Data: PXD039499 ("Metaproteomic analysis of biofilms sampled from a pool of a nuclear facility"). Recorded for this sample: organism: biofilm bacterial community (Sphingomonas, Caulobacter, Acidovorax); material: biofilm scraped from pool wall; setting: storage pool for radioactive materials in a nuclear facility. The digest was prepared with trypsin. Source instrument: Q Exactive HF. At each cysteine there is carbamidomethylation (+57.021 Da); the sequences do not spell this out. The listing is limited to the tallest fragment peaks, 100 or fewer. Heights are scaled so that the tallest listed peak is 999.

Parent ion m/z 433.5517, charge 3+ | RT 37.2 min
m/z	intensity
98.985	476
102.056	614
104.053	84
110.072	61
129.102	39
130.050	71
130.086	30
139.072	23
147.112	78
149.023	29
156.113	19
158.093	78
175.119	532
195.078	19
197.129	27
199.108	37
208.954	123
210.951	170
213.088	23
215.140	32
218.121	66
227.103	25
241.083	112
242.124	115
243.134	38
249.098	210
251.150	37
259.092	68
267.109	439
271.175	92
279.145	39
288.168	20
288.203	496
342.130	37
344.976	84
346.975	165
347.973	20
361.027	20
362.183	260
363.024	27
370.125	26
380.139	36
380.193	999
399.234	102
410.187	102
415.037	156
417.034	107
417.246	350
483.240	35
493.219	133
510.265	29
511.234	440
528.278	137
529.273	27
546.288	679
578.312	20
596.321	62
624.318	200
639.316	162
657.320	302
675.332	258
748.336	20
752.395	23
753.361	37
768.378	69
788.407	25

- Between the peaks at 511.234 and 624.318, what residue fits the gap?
  The peaks are 113.084 apart, matching leucine or isoleucine (L/I) with residue mass 113.084.

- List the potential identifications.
  EHLMLEEELR
Match probability: 99%

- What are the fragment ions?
  102.056 → a1
104.053 → M immonium
110.072 → H immonium
158.093 → y1-NH3
175.119 → y1
215.140 → internal LE-CO
241.083 → internal EE-H2O
243.134 → internal LE
249.098 → b2-H2O
251.150 → internal HL
259.092 → internal EE
267.109 → b2
271.175 → y2-NH3
288.203 → y2
362.183 → b3-H2O
380.193 → b3
399.234 → y3-H2O
417.246 → y3
483.240 → a4
493.219 → b4-H2O
511.234 → b4
528.278 → y4-H2O
546.288 → y4
596.321 → a5
624.318 → b5
657.320 → y5-H2O
675.332 → y5
753.361 → b6